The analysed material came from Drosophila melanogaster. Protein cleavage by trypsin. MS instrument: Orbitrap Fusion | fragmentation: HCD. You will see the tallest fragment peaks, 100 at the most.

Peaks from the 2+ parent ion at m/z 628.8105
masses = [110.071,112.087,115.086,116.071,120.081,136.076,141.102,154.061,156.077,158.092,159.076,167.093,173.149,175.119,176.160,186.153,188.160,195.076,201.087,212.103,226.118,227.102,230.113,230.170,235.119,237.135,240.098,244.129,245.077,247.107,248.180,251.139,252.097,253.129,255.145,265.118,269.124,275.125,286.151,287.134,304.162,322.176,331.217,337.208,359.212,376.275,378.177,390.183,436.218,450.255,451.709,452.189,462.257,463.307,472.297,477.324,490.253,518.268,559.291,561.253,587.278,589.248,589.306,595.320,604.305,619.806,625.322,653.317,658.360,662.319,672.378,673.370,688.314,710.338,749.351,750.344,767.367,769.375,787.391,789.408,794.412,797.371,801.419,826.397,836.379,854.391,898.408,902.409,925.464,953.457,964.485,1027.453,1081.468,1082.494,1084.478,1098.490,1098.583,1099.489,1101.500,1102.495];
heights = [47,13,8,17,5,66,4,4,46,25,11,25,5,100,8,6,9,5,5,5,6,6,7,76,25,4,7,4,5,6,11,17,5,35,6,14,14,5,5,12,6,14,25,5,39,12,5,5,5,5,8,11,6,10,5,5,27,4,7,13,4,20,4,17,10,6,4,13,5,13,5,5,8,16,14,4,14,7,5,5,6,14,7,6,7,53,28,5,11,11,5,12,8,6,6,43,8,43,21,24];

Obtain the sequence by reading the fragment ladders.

A neutral mass of 1255.606 Da follows from the precursor at m/z 628.8105 with charge 2+.

The y ions, taken from the C-terminus, build up from water plus a proton (19.018):
y1 175.119: +156.101 = R
y2 304.162: +129.043 = E
y? 604.305: +300.143 = an unresolved gap
y? 767.367: +163.062 = Y
y? 898.408: +131.041 = M
Subtract the last y ion from the whole peptide (MH+): 358.21 = E with the terminal +229.16

Beginning at a proton (1.007), read the b ions from the N-terminus:
b1 359.212: +358.205 = E with the terminal +229.16
b2 490.253: +131.041 = M
b3 653.317: +163.064 = Y
b4 710.338: +57.021 = G
b5 797.371: +87.033 = S
b6 854.391: +57.020 = G
b7 953.457: +99.066 = V
b8 1082.494: +129.037 = E
Delta (MH+ - H2O - last b): 156.11 = R

It matches (+229.16)-EMYGSGVER, which is 1255.607 Da by calculation.

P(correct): 99%
Ion assignments:
112.087	R-NH3 immonium
136.076	Y immonium
158.092	y_1-NH3+
175.119	y_1+
226.118	int(SGV-H2O)
230.170	tag ion
244.129	int(SGV)
286.151	y_2-H2O+
287.134	y_2-NH3+
304.162	y_2+
331.217	a_1+
359.212	b_1+
462.257	a_2+
490.253	b_2+
587.278	y_6-NH3+
604.305	y_6+
619.806	prec-H2O++
625.322	a_3+
653.317	b_3+
710.338	b_4+
749.351	y_7-H2O+
750.344	y_7-NH3+
767.367	y_7+
769.375	a_5+
797.371	b_5+
826.397	a_6+
836.379	b_6-H2O+
854.391	b_6+
898.408	y_8+
925.464	a_7+
953.457	b_7+
1082.494	b_8+